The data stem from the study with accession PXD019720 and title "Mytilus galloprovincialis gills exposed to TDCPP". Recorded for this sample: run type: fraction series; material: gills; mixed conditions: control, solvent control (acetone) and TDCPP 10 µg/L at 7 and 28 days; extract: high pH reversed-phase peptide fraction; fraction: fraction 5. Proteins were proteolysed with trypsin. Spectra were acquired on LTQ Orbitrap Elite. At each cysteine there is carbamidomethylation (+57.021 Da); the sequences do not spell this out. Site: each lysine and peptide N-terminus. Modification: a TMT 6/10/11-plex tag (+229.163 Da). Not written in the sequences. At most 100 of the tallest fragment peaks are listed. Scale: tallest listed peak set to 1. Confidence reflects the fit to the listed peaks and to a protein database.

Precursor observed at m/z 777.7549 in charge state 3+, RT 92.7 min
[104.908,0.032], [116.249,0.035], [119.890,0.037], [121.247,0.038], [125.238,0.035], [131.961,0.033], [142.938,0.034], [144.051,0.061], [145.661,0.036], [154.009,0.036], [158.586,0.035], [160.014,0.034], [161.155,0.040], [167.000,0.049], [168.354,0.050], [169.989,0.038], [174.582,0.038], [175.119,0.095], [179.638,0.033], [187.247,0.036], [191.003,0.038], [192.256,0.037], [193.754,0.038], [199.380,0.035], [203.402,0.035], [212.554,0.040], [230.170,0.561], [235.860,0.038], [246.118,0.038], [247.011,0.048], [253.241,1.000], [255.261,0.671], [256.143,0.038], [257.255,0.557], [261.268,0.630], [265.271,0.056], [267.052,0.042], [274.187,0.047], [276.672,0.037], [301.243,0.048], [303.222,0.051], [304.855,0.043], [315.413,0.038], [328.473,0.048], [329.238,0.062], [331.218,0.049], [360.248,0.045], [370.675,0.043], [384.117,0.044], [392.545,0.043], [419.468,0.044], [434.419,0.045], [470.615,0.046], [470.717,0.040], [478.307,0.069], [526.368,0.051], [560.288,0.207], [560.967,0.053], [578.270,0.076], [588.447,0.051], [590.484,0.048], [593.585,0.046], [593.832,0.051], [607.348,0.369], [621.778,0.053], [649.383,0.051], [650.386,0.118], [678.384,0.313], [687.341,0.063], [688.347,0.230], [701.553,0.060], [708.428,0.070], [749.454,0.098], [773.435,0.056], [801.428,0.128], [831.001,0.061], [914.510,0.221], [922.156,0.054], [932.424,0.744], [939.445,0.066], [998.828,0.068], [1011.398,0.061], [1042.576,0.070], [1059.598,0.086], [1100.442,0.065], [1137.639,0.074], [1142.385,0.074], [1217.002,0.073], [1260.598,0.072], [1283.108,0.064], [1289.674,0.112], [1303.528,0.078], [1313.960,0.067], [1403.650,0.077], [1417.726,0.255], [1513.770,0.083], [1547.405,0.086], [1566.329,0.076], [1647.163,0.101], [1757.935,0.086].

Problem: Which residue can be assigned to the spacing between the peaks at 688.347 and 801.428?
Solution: Observed difference: 113.081. Matching residue: leucine or isoleucine (L/I). Residue mass: 113.084.

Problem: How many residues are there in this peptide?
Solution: 16 residues long.

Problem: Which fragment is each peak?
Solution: y1 175.12, intact tag 230.17, a1 303.22, b1 331.22, b3 560.29, y5 578.27, b4 688.35, a5 773.44, b5 801.43, b6 914.51, y8 932.42, b7 1042.58, y9 1289.67, y10 1417.73

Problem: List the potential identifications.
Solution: TNDQLLQKPQESQMGR, very high, 99%

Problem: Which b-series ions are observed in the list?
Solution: b1, b3, b4, b5, b6 and b7.